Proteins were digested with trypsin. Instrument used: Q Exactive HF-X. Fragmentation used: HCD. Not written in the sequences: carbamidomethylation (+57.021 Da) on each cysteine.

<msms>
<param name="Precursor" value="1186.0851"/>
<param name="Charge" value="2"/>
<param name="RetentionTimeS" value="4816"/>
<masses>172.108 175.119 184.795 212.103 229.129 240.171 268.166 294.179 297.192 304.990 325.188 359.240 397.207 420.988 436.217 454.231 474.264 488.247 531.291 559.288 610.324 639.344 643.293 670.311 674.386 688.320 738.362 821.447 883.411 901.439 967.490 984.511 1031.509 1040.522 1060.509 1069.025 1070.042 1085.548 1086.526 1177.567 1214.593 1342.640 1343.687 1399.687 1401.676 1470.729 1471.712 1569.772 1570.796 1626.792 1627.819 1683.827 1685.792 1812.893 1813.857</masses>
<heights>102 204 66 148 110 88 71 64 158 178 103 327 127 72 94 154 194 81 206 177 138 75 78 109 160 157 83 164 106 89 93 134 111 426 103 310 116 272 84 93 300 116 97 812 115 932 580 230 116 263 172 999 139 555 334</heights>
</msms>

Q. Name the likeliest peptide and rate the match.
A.
1. AYGPGLEGGVAGQETYFTVDALR (confidence 99%)

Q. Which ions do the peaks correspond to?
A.
y16: 1683.83
y13: 1470.73
y12: 1399.69
y17: 1812.89
y20 2+: 1040.52
y3: 359.24
y21 2+: 1069.03
y10: 1214.59
y9: 1085.55
y15: 1626.79
y14: 1569.77
a6: 531.29
y1: 175.12
y4: 474.26
b6: 559.29
y7: 821.45
y6: 674.39
b7: 688.32
PGLEG internal: 454.23
GPG internal: 212.10
y8: 984.51
PGLE internal: 397.21
y11: 1342.64
y20-H2O 2+: 1031.51
b7-H2O: 670.31
GPGL internal: 325.19
y21-NH3 2+: 1060.51
y8-NH3: 967.49
prec-NH3 2+: 1177.57
b10: 901.44
PGL internal: 268.17

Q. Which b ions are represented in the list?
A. b6, b7 and b10.

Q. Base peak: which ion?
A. m/z 1683.827 = y16; the last 16 residues (GGVAGQETYFTVDALR), charge 1+.